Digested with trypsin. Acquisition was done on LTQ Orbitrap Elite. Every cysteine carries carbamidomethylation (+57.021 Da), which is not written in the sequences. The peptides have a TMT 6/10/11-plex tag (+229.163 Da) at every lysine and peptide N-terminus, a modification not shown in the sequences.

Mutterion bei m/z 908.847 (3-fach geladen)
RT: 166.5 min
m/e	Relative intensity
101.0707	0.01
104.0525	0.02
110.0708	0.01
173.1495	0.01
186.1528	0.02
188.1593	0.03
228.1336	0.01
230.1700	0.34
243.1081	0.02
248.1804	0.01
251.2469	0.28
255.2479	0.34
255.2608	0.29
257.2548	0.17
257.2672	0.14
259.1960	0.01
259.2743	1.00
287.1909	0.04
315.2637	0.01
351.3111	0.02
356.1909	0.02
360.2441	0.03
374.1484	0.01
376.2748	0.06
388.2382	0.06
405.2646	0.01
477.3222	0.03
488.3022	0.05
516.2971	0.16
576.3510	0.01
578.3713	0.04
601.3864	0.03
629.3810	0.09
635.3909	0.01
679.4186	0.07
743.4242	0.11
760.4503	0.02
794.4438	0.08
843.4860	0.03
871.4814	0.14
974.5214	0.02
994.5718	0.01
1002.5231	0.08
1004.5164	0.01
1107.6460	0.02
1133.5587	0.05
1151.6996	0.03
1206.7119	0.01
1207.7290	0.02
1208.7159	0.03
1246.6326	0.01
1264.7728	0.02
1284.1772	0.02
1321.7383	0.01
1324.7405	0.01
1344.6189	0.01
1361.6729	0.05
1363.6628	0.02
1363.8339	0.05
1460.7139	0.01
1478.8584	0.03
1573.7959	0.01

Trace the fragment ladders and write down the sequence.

Since the precursor at m/z 908.847 has charge 3+, its neutral mass is 2723.519 Da.

Here is the y series, read from the C-terminus and starting from water plus a proton (19.018):
y1 376.2748: +357.2570 = K(+229.16)
y2 477.3222: +101.0474 = T
y3 578.3713: +101.0491 = T
y4 679.4186: +101.0473 = T
y5 794.4438: +115.0252 = D
y6 1151.6996: +357.2558 = K(+229.16)
From the final y ion to the whole peptide (MH+): 1572.83 = a stretch of undetermined residues

b series, read from the N-terminus, beginning at a proton (1.007):
b1 287.1909: +286.1836 = G with the terminal +229.16
b2 388.2382: +101.0473 = T
b3 516.2971: +128.0589 = Q
b4 629.3810: +113.0839 = L/I
b5 743.4242: +114.0432 = N
b6 871.4814: +128.0572 = Q
b7 1002.5231: +131.0417 = M
b8 1133.5587: +131.0356 = M
b10 1361.6729: +228.1142 = possibly D + L/I, or E + V (order not shown)

The complement of y 1151.6996 lies 212.16 from b 1361.6729: possibly L/I + V (order not shown)

These steps get as far as GTQLNQMM<228.1142><212.16>KDTTTK, leaving the gaps open. L = Leu or Ile.

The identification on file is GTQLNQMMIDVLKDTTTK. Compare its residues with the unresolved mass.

Gap 228.1142 -> ID (228.111)
Gap 212.16 -> VL (212.152)
The peptide's calculated mass is 2723.517 Da.

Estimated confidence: 0.99
What each peak is: 376.2748 -> y1, 477.3222 -> y2, 578.3713 -> y3, 679.4186 -> y4, 794.4438 -> y5, 1151.6996 -> y6, 576.3510 -> y6^2, 287.1909 -> b1, 388.2382 -> b2, 516.2971 -> b3, 629.3810 -> b4, 743.4242 -> b5, 871.4814 -> b6, 1002.5231 -> b7, 1133.5587 -> b8, 1361.6729 -> b10, 259.1960 -> a1, 360.2441 -> a2, 488.3022 -> a3, 601.3864 -> a4, 843.4860 -> a6, 974.5214 -> a7, 356.1909 -> int(QLN), 374.1484 -> int(NQM), 101.0707 -> imm. Q, 104.0525 -> imm. M, 230.1700 -> tag ion